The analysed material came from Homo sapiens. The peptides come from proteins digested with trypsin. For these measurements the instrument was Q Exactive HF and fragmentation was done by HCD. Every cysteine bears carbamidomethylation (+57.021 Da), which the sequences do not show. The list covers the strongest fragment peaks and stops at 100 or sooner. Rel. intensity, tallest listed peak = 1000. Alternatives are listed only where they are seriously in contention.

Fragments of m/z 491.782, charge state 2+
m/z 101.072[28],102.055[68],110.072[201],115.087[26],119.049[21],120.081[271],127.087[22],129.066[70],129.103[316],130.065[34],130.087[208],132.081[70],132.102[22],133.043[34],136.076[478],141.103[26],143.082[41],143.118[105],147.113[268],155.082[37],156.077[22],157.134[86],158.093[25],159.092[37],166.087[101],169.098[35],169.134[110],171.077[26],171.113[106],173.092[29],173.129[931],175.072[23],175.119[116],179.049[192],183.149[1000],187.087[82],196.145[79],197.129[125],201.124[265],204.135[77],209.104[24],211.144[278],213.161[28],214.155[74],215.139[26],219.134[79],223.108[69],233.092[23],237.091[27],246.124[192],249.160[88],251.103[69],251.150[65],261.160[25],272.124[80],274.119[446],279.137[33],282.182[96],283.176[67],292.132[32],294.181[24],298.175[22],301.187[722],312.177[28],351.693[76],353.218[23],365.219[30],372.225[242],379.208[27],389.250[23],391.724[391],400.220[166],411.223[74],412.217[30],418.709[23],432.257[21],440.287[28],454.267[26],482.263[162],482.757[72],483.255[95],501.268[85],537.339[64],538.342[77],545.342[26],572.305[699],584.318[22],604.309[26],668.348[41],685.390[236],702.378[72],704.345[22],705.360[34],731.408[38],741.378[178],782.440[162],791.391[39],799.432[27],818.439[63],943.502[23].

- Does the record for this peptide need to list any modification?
  No, none to report.

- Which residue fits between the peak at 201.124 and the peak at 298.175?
  The residue mass of proline (P) is 97.053, which matches the gap of 97.051.

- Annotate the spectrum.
  102.055 -> immonium E, 129.103 -> y1-H2O, 130.087 -> y1-NH3, 147.113 -> y1, 173.129 -> a2, 201.124 -> b2, 204.135 -> y2, 272.124 -> int(AEA), 282.182 -> int(PIA), 283.176 -> y3-H2O, 298.175 -> b3, 301.187 -> y3, 372.225 -> y4, 391.724 -> y8++, 411.223 -> int(PIAE), 482.263 -> int(PIAEA), 483.255 -> y5-H2O, 501.268 -> y5, 572.305 -> y6, 685.390 -> y7, 782.440 -> y8, 818.439 -> b9-H2O

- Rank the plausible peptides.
  1. SLPIAEAPGK - very strong

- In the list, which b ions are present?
  b2 and b3.

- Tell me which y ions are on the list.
  y1, y2, y3, y4, y5, y6, y7 and y8.

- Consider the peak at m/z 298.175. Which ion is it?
  The peak at m/z 298.175 belongs to b3, i.e. the first 3 residues (SLP), charge 1+.

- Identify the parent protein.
  Protein transport protein Sec24C (SEC24C, P53992), residues 645 to 654.